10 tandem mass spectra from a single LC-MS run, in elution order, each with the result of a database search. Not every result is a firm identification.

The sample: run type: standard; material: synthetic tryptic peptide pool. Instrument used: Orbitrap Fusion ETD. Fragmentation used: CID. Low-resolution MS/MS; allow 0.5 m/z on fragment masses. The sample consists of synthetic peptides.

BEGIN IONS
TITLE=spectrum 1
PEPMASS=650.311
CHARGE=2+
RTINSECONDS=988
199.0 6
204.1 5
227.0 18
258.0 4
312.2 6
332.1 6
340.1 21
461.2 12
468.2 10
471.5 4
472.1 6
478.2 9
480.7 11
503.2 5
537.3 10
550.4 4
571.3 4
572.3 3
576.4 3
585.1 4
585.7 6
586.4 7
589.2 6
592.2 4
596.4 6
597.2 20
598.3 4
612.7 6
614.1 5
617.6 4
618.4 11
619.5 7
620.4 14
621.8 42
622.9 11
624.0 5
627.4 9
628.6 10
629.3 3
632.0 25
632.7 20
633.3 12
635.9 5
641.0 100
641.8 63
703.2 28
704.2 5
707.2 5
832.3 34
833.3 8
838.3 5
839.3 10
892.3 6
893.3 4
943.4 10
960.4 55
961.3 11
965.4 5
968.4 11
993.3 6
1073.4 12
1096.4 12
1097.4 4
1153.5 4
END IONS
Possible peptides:
1. [Delta:H(2)C(2)]-EAIQENQEQGK - 80%
Interpreted peaks:
| m/z | ion |
|---|---|
| 204.1 | y(2) |
| 332.1 | y(3) |
| 461.2 | y(4) |
| 589.2 | y(5) |
| 703.2 | y(6) |
| 832.3 | y(7) |
| 960.4 | y(8) |
| 480.7 | y(8)^2 |
| 1073.4 | y(9) |
| 537.3 | y(9)^2 |
| 227.0 | b(2) |
| 340.1 | b(3) |
| 468.2 | b(4) |
| 597.2 | b(5) |
| 839.3 | b(7) |
| 968.4 | b(8) |
| 1096.4 | b(9) |
| 1153.5 | b(10) |
| 571.3 | y(5)-H2O |
| 943.4 | y(8)-NH3 |
| 199.0 | a(2) |
| 312.2 | a(3) |
| 641.0 | prec-H2O^2 |
| 598.3 | b(5) isotope |
| 704.2 | y(6) isotope |
| 833.3 | y(7) isotope |
| 961.3 | y(8) isotope |
| 1097.4 | b(9) isotope |

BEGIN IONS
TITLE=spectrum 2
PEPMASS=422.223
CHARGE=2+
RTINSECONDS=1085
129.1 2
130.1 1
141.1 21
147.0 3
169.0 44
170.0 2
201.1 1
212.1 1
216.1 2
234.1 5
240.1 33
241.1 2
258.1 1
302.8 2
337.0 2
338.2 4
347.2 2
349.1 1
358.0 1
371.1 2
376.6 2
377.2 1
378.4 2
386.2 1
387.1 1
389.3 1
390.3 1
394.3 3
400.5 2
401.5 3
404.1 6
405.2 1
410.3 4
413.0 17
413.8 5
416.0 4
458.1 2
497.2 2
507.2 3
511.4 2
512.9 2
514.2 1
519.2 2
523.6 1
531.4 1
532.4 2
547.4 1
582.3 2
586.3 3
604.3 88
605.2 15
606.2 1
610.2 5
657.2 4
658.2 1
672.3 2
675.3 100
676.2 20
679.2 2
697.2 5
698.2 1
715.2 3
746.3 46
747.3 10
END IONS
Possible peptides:
1. PAAPC[Carbamidomethyl]LSK - 99%
Interpreted peaks:
| m/z | ion |
|---|---|
| 147.0 | y(1) |
| 234.1 | y(2) |
| 347.2 | y(3) |
| 507.2 | y(4) |
| 604.3 | y(5) |
| 302.8 | y(5)^2 |
| 675.3 | y(6) |
| 338.2 | y(6)^2 |
| 746.3 | y(7) |
| 169.0 | b(2) |
| 240.1 | b(3) |
| 497.2 | b(5) |
| 610.2 | b(6) |
| 697.2 | b(7) |
| 129.1 | y(1)-H2O |
| 586.3 | y(5)-H2O |
| 657.2 | y(6)-H2O |
| 141.1 | a(2) |
| 582.3 | a(6) |
| 413.0 | prec-H2O^2 |
| 605.2 | y(5) isotope |
| 676.2 | y(6) isotope |
| 698.2 | b(7) isotope |
| 747.3 | y(7) isotope |

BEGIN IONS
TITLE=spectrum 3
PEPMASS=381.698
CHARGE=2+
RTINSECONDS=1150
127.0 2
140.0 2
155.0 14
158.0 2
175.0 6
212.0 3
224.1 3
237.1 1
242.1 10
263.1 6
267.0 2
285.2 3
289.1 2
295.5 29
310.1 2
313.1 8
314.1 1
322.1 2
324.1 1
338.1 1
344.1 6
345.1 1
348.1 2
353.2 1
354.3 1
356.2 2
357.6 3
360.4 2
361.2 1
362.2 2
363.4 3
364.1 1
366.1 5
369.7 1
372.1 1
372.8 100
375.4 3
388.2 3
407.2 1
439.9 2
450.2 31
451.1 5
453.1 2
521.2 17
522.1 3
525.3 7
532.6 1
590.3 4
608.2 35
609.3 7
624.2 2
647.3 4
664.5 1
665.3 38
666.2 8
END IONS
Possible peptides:
1. PGSAAGFR - 99%
Interpreted peaks:
| m/z | ion |
|---|---|
| 175.0 | y(1) |
| 322.1 | y(2) |
| 450.2 | y(4) |
| 521.2 | y(5) |
| 608.2 | y(6) |
| 665.3 | y(7) |
| 155.0 | b(2) |
| 242.1 | b(3) |
| 313.1 | b(4) |
| 362.2 | y(3)-NH3 |
| 590.3 | y(6)-H2O |
| 295.5 | y(6)-H2O^2 |
| 647.3 | y(7)-H2O |
| 224.1 | b(3)-H2O |
| 366.1 | b(5)-H2O |
| 127.0 | a(2) |
| 356.2 | a(5) |
| 372.8 | prec-H2O^2 |
| 451.1 | y(4) isotope |
| 522.1 | y(5) isotope |
| 609.3 | y(6) isotope |
| 666.2 | y(7) isotope |

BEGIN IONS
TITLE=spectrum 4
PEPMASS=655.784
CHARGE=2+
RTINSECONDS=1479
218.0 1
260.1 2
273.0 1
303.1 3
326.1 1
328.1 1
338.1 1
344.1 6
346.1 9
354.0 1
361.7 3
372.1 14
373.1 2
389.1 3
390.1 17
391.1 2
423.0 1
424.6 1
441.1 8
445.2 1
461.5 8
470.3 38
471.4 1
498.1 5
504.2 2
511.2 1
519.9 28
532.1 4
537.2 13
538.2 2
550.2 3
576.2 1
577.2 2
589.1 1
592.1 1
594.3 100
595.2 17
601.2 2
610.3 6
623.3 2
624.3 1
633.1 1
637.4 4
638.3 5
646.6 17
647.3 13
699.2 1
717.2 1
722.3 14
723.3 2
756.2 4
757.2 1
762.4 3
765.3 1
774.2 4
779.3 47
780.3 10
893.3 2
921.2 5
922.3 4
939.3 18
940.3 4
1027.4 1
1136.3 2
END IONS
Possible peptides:
1. C[Pyro-carbamidomethyl]EVC[Carbamidomethyl]GKGFSQR - 75%
Interpreted peaks:
| m/z | ion |
|---|---|
| 303.1 | y(2) |
| 390.1 | y(3) |
| 537.2 | y(4) |
| 594.3 | y(5) |
| 722.3 | y(6) |
| 361.7 | y(6)^2 |
| 779.3 | y(7) |
| 939.3 | y(8) |
| 470.3 | y(8)^2 |
| 519.9 | y(9)^2 |
| 372.1 | b(3) |
| 532.1 | b(4) |
| 589.1 | b(5) |
| 717.2 | b(6) |
| 774.2 | b(7) |
| 921.2 | b(8) |
| 577.2 | y(5)-NH3 |
| 762.4 | y(7)-NH3 |
| 756.2 | b(7)-H2O |
| 344.1 | a(3) |
| 893.3 | a(8) |
| 646.6 | prec-H2O^2 |
| 391.1 | y(3) isotope |
| 538.2 | y(4) isotope |
| 595.2 | y(5) isotope |
| 723.3 | y(6) isotope |
| 780.3 | y(7) isotope |
| 940.3 | y(8) isotope |

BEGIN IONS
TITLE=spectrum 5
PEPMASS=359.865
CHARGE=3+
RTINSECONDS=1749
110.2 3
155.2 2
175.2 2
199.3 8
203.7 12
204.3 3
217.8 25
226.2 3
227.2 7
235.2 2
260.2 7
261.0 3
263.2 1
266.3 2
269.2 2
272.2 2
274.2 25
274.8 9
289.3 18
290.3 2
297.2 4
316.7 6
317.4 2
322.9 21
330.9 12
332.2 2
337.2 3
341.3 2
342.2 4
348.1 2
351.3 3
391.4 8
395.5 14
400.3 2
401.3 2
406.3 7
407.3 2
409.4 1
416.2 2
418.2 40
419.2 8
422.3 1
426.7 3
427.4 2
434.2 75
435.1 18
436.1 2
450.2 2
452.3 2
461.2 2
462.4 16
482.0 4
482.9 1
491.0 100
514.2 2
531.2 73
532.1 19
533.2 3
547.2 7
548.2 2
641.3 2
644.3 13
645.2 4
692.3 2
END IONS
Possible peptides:
1. PGAAHILENR - 99%
Interpreted peaks:
| m/z | ion |
|---|---|
| 289.3 | y(2) |
| 418.2 | y(3) |
| 531.2 | y(4) |
| 644.3 | y(5) |
| 322.9 | y(5)^2 |
| 391.4 | y(6)^2 |
| 426.7 | y(7)^2 |
| 462.4 | y(8)^2 |
| 491.0 | y(9)^2 |
| 155.2 | b(2) |
| 226.2 | b(3) |
| 297.2 | b(4) |
| 434.2 | b(5) |
| 217.8 | b(5)^2 |
| 547.2 | b(6) |
| 274.2 | b(6)^2 |
| 330.9 | b(7)^2 |
| 395.5 | b(8)^2 |
| 110.2 | immonium H |
| 419.2 | y(3) isotope |
| 435.1 | b(5) isotope |
| 532.1 | y(4) isotope |
| 548.2 | b(6) isotope |
| 645.2 | y(5) isotope |

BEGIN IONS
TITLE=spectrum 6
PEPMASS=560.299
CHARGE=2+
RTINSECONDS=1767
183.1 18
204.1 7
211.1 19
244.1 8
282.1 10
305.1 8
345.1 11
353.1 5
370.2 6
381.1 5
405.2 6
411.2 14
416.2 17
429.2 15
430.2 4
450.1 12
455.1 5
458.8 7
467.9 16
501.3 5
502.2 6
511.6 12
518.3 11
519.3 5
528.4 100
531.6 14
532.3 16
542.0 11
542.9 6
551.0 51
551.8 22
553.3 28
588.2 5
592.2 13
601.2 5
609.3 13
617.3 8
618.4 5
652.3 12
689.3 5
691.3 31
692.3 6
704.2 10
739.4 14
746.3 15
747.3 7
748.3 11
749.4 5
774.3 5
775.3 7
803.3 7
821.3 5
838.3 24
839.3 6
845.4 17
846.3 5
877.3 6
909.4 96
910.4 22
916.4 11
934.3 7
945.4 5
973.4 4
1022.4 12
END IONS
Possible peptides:
1. PLAM[Oxidation]YPNLGK - 99%
Interpreted peaks:
| m/z | ion |
|---|---|
| 204.1 | y(2) |
| 528.4 | y(5) |
| 691.3 | y(6) |
| 838.3 | y(7) |
| 909.4 | y(8) |
| 455.1 | y(8)^2 |
| 1022.4 | y(9) |
| 211.1 | b(2) |
| 282.1 | b(3) |
| 429.2 | b(4) |
| 592.2 | b(5) |
| 689.3 | b(6) |
| 803.3 | b(7) |
| 916.4 | b(8) |
| 973.4 | b(9) |
| 821.3 | y(7)-NH3 |
| 411.2 | b(4)-H2O |
| 183.1 | a(2) |
| 775.3 | a(7) |
| 551.0 | prec-H2O^2 |
| 430.2 | b(4) isotope |
| 692.3 | y(6) isotope |
| 839.3 | y(7) isotope |
| 910.4 | y(8) isotope |

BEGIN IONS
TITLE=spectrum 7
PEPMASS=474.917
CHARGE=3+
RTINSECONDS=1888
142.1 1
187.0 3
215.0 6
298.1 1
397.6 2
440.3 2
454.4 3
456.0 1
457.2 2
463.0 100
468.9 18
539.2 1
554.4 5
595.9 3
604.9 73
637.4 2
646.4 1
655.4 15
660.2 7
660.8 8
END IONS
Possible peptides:
1. LTTYEYIVQHR - 99%
Interpreted peaks:
| m/z | ion |
|---|---|
| 440.3 | y(3) |
| 539.2 | y(4) |
| 554.4 | y(8)^2 |
| 604.9 | y(9)^2 |
| 655.4 | y(10)^2 |
| 215.0 | b(2) |
| 595.9 | y(9)-H2O^2 |
| 187.0 | a(2) |
| 468.9 | prec-H2O^3 |

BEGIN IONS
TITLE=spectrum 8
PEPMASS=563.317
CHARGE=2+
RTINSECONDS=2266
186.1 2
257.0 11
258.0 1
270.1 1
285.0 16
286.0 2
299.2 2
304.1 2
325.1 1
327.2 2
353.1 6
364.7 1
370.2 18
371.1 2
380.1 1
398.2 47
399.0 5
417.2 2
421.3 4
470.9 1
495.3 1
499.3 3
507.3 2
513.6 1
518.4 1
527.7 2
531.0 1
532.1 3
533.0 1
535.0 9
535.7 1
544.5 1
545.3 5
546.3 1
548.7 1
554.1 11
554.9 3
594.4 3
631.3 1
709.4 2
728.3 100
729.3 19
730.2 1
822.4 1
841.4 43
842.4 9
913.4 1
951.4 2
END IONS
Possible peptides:
1. AGGVLPVDLER - 99%
Interpreted peaks:
| m/z | ion |
|---|---|
| 532.1 | y(4) |
| 728.3 | y(6) |
| 841.4 | y(7) |
| 421.3 | y(7)^2 |
| 499.3 | y(9)^2 |
| 285.0 | b(4) |
| 398.2 | b(5) |
| 594.4 | b(7) |
| 257.0 | a(4) |
| 370.2 | a(5) |
| 554.1 | prec-H2O^2 |
| 399.0 | b(5) isotope |
| 533.0 | y(4) isotope |
| 729.3 | y(6) isotope |
| 842.4 | y(7) isotope |

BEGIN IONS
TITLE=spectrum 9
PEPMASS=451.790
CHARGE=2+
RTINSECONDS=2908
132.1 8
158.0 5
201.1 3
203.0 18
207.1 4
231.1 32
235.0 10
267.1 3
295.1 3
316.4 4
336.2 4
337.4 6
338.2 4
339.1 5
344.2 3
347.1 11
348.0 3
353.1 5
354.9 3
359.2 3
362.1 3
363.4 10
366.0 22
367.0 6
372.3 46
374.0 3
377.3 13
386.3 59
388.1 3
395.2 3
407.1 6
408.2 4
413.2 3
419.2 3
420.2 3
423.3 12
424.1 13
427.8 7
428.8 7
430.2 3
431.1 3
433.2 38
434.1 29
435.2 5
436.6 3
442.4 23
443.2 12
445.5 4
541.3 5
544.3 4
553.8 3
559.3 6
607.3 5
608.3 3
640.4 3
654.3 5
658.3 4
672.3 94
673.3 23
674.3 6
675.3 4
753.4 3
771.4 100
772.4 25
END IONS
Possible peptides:
1. MVKLSIVL - 90%
2. VMKLSIVL - 5%
Two adjacent residues could be the other way round.
Interpreted peaks for the first candidate:
| m/z | ion |
|---|---|
| 132.1 | y(1) |
| 344.2 | y(3) |
| 544.3 | y(5) |
| 359.2 | b(3) |
| 559.3 | b(5) |
| 413.2 | y(4)-H2O |
| 541.3 | b(5)-H2O |
| 203.0 | a(2) |
| 231.1 | y(2) or b(2) |
| 377.3 | y(7)-H2O^2 or b(7)-H2O^2 |
| 386.3 | y(7)^2 or b(7)^2 |
| 672.3 | y(6) or b(6) |
| 771.4 | y(7) or b(7) |

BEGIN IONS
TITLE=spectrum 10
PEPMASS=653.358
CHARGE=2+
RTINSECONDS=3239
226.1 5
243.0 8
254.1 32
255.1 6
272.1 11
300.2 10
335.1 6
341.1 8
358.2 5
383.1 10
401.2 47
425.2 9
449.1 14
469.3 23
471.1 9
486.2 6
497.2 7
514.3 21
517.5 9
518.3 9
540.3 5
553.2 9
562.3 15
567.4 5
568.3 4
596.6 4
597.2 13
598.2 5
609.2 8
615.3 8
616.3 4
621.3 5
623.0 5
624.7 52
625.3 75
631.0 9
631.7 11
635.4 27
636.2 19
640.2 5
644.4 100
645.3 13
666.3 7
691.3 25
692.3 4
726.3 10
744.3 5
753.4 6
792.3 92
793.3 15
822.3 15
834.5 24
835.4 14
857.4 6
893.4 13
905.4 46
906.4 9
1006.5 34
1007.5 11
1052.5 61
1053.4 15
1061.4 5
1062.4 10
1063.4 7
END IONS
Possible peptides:
1. [Delta:H(2)C(2)]-INFLTELNSTK - 70%
Interpreted peaks:
| m/z | ion |
|---|---|
| 335.1 | y(3) |
| 449.1 | y(4) |
| 562.3 | y(5) |
| 691.3 | y(6) |
| 792.3 | y(7) |
| 905.4 | y(8) |
| 1052.5 | y(9) |
| 254.1 | b(2) |
| 401.2 | b(3) |
| 514.3 | b(4) |
| 615.3 | b(5) |
| 744.3 | b(6) |
| 857.4 | b(7) |
| 383.1 | b(3)-H2O |
| 497.2 | b(4)-NH3 |
| 597.2 | b(5)-H2O |
| 726.3 | b(6)-H2O |
| 226.1 | a(2) |
| 486.2 | a(4) |
| 644.4 | prec-H2O^2 |
| 616.3 | b(5) isotope |
| 692.3 | y(6) isotope |
| 793.3 | y(7) isotope |
| 906.4 | y(8) isotope |
| 1053.4 | y(9) isotope |